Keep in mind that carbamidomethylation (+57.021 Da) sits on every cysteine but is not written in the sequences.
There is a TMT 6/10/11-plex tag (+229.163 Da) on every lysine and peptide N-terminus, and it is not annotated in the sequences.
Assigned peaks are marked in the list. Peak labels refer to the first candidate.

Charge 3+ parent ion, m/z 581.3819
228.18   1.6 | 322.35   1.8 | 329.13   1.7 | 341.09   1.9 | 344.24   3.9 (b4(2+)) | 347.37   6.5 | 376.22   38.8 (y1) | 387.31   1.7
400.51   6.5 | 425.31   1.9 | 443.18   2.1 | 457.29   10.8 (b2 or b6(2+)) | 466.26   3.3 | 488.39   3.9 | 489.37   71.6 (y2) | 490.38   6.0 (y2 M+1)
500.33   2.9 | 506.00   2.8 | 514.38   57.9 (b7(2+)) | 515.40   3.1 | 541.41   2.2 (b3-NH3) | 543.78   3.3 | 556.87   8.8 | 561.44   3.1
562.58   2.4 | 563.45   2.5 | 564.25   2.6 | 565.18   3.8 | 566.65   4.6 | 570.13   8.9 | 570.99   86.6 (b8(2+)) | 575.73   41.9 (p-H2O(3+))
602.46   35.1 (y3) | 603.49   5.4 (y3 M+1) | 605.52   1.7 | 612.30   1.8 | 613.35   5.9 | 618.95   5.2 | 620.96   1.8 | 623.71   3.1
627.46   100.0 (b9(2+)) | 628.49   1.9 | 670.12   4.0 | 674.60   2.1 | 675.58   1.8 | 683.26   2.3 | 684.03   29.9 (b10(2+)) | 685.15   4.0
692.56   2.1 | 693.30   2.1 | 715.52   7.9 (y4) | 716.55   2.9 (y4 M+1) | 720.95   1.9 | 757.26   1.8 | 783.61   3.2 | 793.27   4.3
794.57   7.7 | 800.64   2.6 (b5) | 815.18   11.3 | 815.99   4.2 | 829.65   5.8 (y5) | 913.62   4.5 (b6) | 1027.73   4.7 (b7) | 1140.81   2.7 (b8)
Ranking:
#1 RATEILNLLLK | near certain
Molecular formula: C74[13C]8H146N18[15N]2O20
Calculated mass: 1741.1231 Da
Precursor error: +0.4 ppm
Intensity explained: 77%
Stretches of unproven order: R1-E4

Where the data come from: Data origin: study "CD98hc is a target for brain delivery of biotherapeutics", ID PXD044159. The biological source of the sample is Homo sapiens. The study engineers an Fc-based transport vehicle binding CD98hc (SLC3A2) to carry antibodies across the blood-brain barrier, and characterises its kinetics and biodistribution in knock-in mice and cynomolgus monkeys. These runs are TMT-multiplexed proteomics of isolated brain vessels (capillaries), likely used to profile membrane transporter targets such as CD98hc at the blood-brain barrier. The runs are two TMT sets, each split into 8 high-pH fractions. Protease for the digest: trypsin. The instrument was Orbitrap Fusion, and the fragmentation method was CID. Low-resolution MS/MS; allow 0.5 m/z on fragment masses.